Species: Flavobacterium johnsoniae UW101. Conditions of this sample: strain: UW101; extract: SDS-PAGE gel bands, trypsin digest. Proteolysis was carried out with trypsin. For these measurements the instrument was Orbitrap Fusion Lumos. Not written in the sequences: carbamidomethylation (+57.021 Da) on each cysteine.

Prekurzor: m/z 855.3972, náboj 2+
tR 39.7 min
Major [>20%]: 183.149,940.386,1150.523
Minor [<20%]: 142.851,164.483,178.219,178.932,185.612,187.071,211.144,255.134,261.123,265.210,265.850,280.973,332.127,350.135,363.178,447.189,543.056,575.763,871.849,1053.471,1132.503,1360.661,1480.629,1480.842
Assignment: GEYPIPISMTEEMGR
Probability correct: 0.99
Formula: C73H116N18O25S2; Error: -0.1 ppm; Taxon: Flavobacterium johnsoniae; Precursor neutral mass: 1708.780 Da; Order not shown by the fragments: G1-E2, S8-E12, M13-R15
Assigned peaks:
y3 +MGR	363.18
y8	940.39
y9 +I	1053.47
y10 +P	1150.52
y10^2	575.76
y12 +PI	1360.66
b2 +GE	187.07
b3 +Y	350.14
b4 +P	447.19
y10-18	1132.50
b3-18	332.13
internal PI-28	183.15
internal PI	211.14
internal YP	261.12